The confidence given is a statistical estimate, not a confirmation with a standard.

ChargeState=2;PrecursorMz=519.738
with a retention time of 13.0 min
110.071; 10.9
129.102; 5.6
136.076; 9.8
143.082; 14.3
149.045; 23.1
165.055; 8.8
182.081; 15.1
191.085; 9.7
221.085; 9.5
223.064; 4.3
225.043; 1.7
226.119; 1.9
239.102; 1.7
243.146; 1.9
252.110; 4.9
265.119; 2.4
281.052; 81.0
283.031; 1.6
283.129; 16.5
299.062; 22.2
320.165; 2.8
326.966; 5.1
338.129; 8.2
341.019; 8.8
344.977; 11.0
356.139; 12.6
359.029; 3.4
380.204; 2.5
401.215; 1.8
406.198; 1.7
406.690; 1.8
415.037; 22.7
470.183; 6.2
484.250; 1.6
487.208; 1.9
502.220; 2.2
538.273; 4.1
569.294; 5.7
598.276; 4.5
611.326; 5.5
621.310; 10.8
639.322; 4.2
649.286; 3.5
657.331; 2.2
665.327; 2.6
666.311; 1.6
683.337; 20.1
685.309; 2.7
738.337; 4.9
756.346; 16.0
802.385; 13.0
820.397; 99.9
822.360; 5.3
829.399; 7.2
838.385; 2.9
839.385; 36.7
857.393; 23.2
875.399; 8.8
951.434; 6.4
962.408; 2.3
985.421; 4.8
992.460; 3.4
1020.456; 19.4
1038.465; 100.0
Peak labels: [(182.081, "y1 +Y"), (283.129, "y2 +T"), (569.294, "y5 +KSA"), (683.337, "y6 +N"), (820.397, "y7 +H"), (951.434, "y8 +M"), (356.139, "b3 +SMH"), (470.183, "b4 +N"), (598.276, "b5 +K"), (685.309, "b6 +S"), (756.346, "b7 +A"), (857.393, "b8 +T"), (265.119, "y2-H2O"), (665.327, "y6-H2O"), (666.311, "y6-NH3"), (802.385, "y7-H2O"), (338.129, "b3-H2O"), (738.337, "b7-H2O"), (839.385, "b8-H2O"), (191.085, "a2"), (829.399, "a8"), (1038.465, "parent"), (243.146, "int(NK)"), (252.110, "int(HN)"), (380.204, "int(HNK)"), (401.215, "int(NKSA)"), (110.071, "H immonium"), (136.076, "Y immonium")]
Peptide call: SMHNKSATY
Probability correct: 99%
Competing matches: none found
Theoretical neutral mass: 1037.4600 Da
Matched intensity: 59%
Bonds covered: 8 of 8
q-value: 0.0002
Stretches of unproven order: none

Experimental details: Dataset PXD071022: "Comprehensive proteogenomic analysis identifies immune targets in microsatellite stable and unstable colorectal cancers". The origin of the sample is Homo sapiens. Recorded for this sample: material: primary tumor tissue (colon); clinical group: colorectal adenocarcinoma; extract: HLA class I peptides (W6/32 immunoprecipitation). The samples were not digested with a protease. Acquisition was done on Orbitrap Ascend.